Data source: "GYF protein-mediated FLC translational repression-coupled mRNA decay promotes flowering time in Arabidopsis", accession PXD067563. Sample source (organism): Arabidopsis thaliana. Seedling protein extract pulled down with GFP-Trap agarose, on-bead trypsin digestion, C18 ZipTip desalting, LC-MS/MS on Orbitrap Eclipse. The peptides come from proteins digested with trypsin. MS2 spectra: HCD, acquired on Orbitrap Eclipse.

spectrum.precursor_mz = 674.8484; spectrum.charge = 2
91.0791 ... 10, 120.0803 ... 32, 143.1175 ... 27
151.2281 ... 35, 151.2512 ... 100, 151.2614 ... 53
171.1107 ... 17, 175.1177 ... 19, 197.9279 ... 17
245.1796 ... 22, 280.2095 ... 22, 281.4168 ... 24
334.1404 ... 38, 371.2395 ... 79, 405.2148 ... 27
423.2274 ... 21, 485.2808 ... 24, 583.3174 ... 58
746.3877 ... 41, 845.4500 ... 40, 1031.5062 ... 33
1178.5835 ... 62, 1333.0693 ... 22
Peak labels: 175.1177 = y1 +R, 371.2395 = y3 +PV, 583.3174 = y5 +PD, 746.3877 = y6 +Y, 845.4500 = y7 +V, 423.2274 = y7^2+, 1031.5062 = y9 +GE, 1178.5835 = y10 +F, 171.1107 = b2 +AV, 143.1175 = a2, 334.1404 = internal FGE, 120.0803 = F immonium
Best match: AVFGEVYPDPVR [99%]
Modifications: none; Molecular formula: C63H93N15O18; Calculated mass: 1347.6823 Da; Error: -0.0 ppm; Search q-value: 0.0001; Stretches of unproven order: A1-V2, G4-E5, P8-D9, P10-V11